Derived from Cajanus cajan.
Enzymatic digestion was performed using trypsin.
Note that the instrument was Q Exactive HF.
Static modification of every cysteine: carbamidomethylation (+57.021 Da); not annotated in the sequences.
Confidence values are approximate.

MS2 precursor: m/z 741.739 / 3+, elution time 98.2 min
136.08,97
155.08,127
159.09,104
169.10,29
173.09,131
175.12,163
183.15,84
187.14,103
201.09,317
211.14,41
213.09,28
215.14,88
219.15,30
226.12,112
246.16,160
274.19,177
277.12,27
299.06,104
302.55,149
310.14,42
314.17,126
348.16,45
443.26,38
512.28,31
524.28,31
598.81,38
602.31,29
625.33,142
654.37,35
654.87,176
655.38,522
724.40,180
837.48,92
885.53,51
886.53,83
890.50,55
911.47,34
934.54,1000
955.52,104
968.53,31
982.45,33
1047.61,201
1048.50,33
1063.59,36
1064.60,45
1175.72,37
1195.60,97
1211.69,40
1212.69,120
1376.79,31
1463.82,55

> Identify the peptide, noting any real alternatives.
AEIAEFVSSNKLPLVTTFTR (near certain)

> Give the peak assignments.
173.09 = a_2, 175.12 = y_1, 183.15 = internal LP-CO, 201.09 = b_2, 211.14 = internal LP, 277.12 = internal EF, 314.17 = b_3, 348.16 = internal AEF, 443.26 = internal SNKL, 524.28 = y_4, 625.33 = y_5, 724.40 = y_6, 837.48 = y_7, 934.54 = y_8, 955.52 = y_17++, 1047.61 = y_9, 1048.50 = b_10, 1175.72 = y_10, 1376.79 = y_12, 1463.82 = y_13

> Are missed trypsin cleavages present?
1, namely after K11.

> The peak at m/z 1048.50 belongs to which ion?
The peak at m/z 1048.50 belongs to b_10, i.e. the first 10 residues (AEIAEFVSSN), charge 1+.